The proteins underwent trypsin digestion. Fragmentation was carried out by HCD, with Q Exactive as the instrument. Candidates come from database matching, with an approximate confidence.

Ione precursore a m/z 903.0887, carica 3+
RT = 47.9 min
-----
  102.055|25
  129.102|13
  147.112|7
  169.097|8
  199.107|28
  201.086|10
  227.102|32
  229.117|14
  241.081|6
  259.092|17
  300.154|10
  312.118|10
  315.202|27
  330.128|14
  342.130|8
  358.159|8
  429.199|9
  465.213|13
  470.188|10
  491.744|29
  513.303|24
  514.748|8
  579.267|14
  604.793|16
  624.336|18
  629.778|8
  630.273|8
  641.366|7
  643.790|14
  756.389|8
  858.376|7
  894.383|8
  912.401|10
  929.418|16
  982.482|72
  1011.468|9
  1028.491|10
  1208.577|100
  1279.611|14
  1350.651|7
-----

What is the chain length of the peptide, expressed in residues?
25 amino acid residues.

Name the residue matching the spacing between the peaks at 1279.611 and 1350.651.
Subtraction gives 71.040, which matches the residue mass of alanine (A) (71.037).

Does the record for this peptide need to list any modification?
Modifications to report: none.

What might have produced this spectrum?
QKDEEVEAVEEAAAPEPEDQPTPAK, near certain, 99%

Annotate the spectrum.
ion	m/z
y11	1208.577
y9	982.482
int(PE)	227.102
y9++	491.744
int(PT)	199.107
y3	315.202
imm. E	102.055
y5	513.303
y6-NH3	624.336
int(EE)	259.092
b8	929.418
y11++	604.793
int(EV)	229.117
b11++	643.790
y12	1279.611
b10++	579.267
int(EEA)	330.128
b8++	465.213
y1-H2O	129.102
int(PEDQ)	470.188
b8-NH3	912.401
int(EA)	201.086
b9	1028.491
int(EEA-H2O)	312.118
int(VEA)	300.154
b9-NH3	1011.468
int(EVEA)	429.199
y7	756.389
b9++	514.748
b5	630.273
int(PED)	342.130
int(AP)	169.097
int(EEV)	358.159
y1	147.112
y6	641.366
y13	1350.651
b7	858.376
int(EE-H2O)	241.081

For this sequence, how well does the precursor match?
Theoretical m/z = 903.0909, thus error = -2.4 ppm.

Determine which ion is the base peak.
That's y11 at m/z 1208.577, in other words the last 11 residues (PEPEDQPTPAK), charge 1+.

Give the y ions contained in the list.
y1, y3, y5, y6, y7, y9, y11, y12 and y13.